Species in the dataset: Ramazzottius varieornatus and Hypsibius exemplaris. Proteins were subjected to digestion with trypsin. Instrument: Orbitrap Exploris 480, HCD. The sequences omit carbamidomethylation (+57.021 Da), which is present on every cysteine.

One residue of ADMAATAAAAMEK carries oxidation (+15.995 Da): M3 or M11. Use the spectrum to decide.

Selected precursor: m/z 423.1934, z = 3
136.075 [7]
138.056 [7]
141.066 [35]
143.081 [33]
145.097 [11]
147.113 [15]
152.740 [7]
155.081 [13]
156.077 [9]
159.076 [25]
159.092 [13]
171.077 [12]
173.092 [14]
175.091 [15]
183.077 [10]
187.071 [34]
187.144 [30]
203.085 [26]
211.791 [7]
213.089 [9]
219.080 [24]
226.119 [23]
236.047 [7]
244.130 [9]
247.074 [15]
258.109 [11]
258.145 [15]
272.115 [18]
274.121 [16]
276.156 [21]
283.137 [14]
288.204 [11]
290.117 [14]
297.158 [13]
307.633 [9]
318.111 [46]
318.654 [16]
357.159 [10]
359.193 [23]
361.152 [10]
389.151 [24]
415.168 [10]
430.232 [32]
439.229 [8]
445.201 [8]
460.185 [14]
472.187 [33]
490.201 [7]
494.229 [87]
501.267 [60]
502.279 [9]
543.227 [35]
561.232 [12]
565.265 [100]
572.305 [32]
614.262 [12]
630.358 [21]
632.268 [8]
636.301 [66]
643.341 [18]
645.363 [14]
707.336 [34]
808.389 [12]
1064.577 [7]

With the modification at M11, the peptide reads ADMAATAAAAM(ox)EK. The evidence from y4+ at 494.229, y5+ at 565.265 and y6+ at 636.301 fits M11 and not M3.

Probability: 99%
Peaks accounted for:
- int. AA, 143.081
- int. AT-CO, 145.097
- y1+, 147.113
- int. AT-H2O, 155.081
- a2+, 159.076
- int. AT, 173.092
- int. MA-CO, 175.091
- b2+, 187.071
- int. MA, 203.085
- int. AM(ox), 219.080
- int. AAT-H2O, 226.119
- int. AAT, 244.130
- int. DM, 247.074
- y2-H2O+, 258.145
- int. MAA, 274.121
- y2+, 276.156
- y5++, 283.137
- a3+, 290.117
- b3+, 318.111
- y6++, 318.654
- y3-CH4SO+, 359.193
- a4+, 361.152
- b4+, 389.151
- y4-CH4SO+, 430.232
- b5+, 460.185
- y4+, 494.229
- y5-CH4SO+, 501.267
- b6-H2O+, 543.227
- b6+, 561.232
- y5+, 565.265
- y6-CH4SO+, 572.305
- b7-H2O+, 614.262
- b7+, 632.268
- y6+, 636.301
- y7-CH4SO+, 643.341
- y7+, 707.336
- y8+, 808.389